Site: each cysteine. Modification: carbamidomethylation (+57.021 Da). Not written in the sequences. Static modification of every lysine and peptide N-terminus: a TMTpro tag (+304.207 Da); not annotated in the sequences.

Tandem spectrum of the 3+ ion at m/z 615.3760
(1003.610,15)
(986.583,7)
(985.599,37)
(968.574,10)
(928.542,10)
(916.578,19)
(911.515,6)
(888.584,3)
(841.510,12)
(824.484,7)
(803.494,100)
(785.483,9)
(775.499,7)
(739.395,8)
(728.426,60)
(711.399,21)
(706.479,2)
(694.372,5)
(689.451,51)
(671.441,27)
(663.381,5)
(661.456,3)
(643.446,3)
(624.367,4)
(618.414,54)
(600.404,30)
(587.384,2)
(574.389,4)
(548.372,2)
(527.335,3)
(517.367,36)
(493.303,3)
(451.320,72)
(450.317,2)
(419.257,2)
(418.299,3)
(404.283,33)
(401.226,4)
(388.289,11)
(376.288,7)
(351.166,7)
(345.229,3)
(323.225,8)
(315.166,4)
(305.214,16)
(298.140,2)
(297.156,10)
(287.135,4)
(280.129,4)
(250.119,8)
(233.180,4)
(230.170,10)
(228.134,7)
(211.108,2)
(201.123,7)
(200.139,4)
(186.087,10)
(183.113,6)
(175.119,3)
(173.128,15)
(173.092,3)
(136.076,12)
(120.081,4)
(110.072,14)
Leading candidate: VLTANLSINYK (prob. 0.99)
Error: -0.1 ppm
Intensity explained: 83%
Bond coverage: 9 of 10
Protein's organism: Python bivittatus
Measured neutral mass: 1843.106 Da
Residues whose order the peaks leave open: N9-Y10
Fragment assignments: [(136.08, "imm(Y)"), (173.09, "int TA"), (173.13, "int LS-CO"), (183.11, "int LS-H2O"), (186.09, "int AN"), (200.14, "int NL-CO"), (201.12, "int LS"), (228.13, "int NL"), (287.14, "int TAN"), (297.16, "int NLS-H2O"), (305.21, "whole tag"), (315.17, "int NLS"), (376.29, "a1"), (404.28, "b1"), (451.32, "y1"), (517.37, "b2"), (600.40, "b3-H2O"), (618.41, "b3"), (661.46, "a4"), (671.44, "b4-H2O"), (689.45, "b4"), (711.40, "y3-NH3"), (728.43, "y3"), (775.50, "a5"), (785.48, "b5-H2O"), (803.49, "b5"), (824.48, "y4-NH3"), (841.51, "y4"), (888.58, "a6"), (911.52, "y5-NH3"), (916.58, "b6"), (928.54, "y5"), (985.60, "b7-H2O"), (986.58, "b7-NH3"), (1003.61, "b7")]

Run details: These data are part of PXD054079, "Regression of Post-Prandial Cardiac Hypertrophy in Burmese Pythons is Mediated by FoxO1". Sample species: Python bivittatus. Conditions of this sample: material: heart ventricle tissue; mixed: pooled feeding timepoints (TMT multiplex). Digest: trypsin. Run on Q Exactive HF-X. Where isotope peaks gave a fragment's charge, it was converted to its singly charged m/z.